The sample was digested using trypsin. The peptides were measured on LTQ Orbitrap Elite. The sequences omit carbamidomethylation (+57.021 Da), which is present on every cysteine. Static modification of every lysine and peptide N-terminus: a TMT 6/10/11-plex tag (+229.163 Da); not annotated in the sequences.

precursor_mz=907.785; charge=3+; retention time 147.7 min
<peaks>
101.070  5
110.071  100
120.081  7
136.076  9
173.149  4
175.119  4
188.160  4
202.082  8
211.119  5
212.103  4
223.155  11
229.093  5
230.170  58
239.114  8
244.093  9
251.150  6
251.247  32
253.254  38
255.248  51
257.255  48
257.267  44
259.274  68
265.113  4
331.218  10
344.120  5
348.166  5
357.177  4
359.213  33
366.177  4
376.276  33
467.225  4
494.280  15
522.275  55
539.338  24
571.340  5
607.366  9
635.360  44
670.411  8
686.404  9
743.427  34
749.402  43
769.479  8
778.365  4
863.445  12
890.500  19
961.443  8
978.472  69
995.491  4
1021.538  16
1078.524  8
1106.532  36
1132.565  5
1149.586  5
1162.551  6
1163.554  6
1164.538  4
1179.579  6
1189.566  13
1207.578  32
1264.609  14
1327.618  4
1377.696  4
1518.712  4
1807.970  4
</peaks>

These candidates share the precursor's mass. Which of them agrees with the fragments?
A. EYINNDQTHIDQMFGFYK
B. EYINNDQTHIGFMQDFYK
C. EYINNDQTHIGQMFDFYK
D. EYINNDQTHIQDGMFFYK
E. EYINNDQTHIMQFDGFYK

EYINNDQTHIDQMFGFYK, listed as A. The number of matched b and y ions is 16 for A, 13 for B, 13 for C, 14 for D and 14 for E.

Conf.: 0.99
Explained peaks: 110.071 [imm H]; 978.472 [b6]; 230.170 [whole tag]; 522.275 [b2]; 635.360 [b3]; 749.402 [b4]; 1106.532 [b7]; 743.427 [y4]; 359.213 [b1]; 376.276 [y1]; 1207.578 [b8]; 539.338 [y2]; 890.500 [y5]; 1021.538 [y6]; 494.280 [a2]; 1189.566 [b8-H2O]; 863.445 [b5]; 223.155 [internal HI-CO]; 331.218 [a1]; 136.076 [imm Y]; 686.404 [y3]; 607.366 [a3]; 244.093 [internal DQ]; 239.114 [internal TH]; 961.443 [b6-NH3]; 120.081 [imm F]; 251.150 [internal HI]; 1179.579 [a8]; 344.120 [internal NND]; 1149.586 [y7]; 1132.565 [y7-NH3]; 211.119 [internal TH-CO]; 229.093 [internal NN]; 101.070 [imm Q]; 366.177 [internal HID]; 467.225 [internal THID]; 1377.696 [y9]; 1327.618 [b9-NH3]; 1164.538 [b17-H2O(2+)]; 357.177 [internal IDQ]; 778.365 [b11-NH3(2+)]